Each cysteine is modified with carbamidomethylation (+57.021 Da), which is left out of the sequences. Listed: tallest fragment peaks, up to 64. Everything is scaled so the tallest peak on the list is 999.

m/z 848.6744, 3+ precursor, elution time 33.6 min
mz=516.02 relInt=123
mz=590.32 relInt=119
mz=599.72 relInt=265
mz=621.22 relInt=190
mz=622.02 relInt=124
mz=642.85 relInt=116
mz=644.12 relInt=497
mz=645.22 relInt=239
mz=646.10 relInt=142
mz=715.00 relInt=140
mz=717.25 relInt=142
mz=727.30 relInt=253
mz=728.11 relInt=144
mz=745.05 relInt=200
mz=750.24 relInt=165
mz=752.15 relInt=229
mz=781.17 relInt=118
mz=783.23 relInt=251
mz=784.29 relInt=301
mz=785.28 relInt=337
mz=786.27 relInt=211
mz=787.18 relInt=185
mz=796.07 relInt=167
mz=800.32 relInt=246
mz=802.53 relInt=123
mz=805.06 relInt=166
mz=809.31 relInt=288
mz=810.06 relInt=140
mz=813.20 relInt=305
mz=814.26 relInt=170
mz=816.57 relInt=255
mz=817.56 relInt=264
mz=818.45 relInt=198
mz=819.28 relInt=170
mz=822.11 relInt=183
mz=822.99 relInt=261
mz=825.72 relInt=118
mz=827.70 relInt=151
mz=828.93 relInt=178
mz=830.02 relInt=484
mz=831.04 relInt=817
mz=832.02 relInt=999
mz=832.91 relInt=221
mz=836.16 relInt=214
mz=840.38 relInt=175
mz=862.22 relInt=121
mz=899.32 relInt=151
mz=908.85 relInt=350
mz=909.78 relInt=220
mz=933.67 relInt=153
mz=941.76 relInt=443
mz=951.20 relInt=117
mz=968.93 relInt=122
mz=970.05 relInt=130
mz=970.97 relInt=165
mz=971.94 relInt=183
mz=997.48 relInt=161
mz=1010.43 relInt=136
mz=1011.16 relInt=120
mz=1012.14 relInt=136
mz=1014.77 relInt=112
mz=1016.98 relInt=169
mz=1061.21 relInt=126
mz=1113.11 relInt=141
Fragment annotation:
- y8, 644.12
- y10, 802.53
- y18²⁺, 781.17
- y19²⁺, 809.31
- y22²⁺, 968.93
- y23²⁺, 997.48
- b20-H2O²⁺, 941.76
- y11 or a9, 899.32
- y8 13C, 645.22
Ranked matches: {"MYQGAGGDM(ox)GGAMDDDGPSAGASGAGPK": "70%", "MYQGAGGDMGGAM(ox)DDDGPSAGASGAGPK": "15%", "M(ox)YQGAGGDMGGAMDDDGPSAGASGAGPK": "5%"}
Positional isomers that this scan does not fully resolve.

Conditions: Protein digestion was performed with trypsin. Method used for fragmentation: CID. The fragment scans are low resolution (about ±0.5 m/z).